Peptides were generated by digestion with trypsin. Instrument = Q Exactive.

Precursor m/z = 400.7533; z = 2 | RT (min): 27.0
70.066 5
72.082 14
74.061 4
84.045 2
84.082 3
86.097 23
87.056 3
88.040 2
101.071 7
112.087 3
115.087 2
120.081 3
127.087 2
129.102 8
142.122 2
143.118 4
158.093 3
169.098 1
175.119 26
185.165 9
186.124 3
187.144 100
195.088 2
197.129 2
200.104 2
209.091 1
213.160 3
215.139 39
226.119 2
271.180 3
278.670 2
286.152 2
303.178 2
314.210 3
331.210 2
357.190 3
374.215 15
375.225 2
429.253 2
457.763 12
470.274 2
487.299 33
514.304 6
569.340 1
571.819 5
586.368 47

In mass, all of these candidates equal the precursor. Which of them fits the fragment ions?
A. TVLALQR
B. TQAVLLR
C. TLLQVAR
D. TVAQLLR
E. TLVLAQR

TLVLAQR, choice E. b and y ions with a match: 4 for A, 1 for B, 3 for C, 1 for D and 7 for E.

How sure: 0.99
Fragment assignments:
ion	m/z
y(1) +R	175.119
y(2) +Q	303.178
y(3) +A	374.215
y(4) +L	487.299
y(5) +V	586.368
b(2) +TL	215.139
b(3) +V	314.210
y(1)-17	158.093
y(2)-17	286.152
y(3)-17	357.190
y(4)-17	470.274
y(5)-17	569.340
b(2)-18	197.129
a(1)	74.061
a(2)	187.144
int. LV-28	185.165
int. AQ	200.104
int. LV	213.160
immonium V	72.082
immonium Q-17	84.045
immonium L/I	86.097
immonium Q	101.071
immonium R-17	112.087